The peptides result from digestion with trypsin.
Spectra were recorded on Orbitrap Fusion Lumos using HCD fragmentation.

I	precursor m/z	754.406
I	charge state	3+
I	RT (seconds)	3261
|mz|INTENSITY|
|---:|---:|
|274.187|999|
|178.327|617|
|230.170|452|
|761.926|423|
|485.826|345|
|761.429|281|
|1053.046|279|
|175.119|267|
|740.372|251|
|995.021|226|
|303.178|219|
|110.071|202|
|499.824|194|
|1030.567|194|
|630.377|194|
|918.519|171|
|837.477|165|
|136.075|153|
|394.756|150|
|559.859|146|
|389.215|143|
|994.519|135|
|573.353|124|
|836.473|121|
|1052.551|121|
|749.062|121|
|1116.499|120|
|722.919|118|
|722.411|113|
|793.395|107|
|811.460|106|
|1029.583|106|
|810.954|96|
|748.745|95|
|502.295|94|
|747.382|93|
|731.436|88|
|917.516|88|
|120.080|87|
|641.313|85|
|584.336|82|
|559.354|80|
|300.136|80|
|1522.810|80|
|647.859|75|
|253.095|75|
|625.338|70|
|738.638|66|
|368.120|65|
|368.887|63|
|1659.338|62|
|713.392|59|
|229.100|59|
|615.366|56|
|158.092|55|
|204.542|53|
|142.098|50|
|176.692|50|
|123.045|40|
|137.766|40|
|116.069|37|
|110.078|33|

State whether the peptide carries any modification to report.
Yes, specifically a TMT 6/10/11-plex tag on the N-terminus and a TMT 6/10/11-plex tag on K2.

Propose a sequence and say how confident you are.
[+229.1629]-GK[+229.1629]SGPLFNFDVHDDVR
Probability: 99%

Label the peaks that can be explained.
y2 at 274.187; tag ion at 230.170; b10++ isotope at 761.926; b10++ at 761.429; y1 at 175.119; y6 at 740.372; b14++ isotope at 995.021; H immonium at 110.071; b6++ at 499.824; b8++ at 630.377; b4++ at 394.756; y3 at 389.215; b14++ at 994.519; b7++ at 573.353; y9 at 1116.499; b11++ isotope at 811.460; b11++ at 810.954; parent-NH3+++ at 748.745; F immonium at 120.080; int. HDD at 368.120; y1-NH3 at 158.092

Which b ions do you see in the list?
b4, b6, b7, b8, b10, b11 and b14.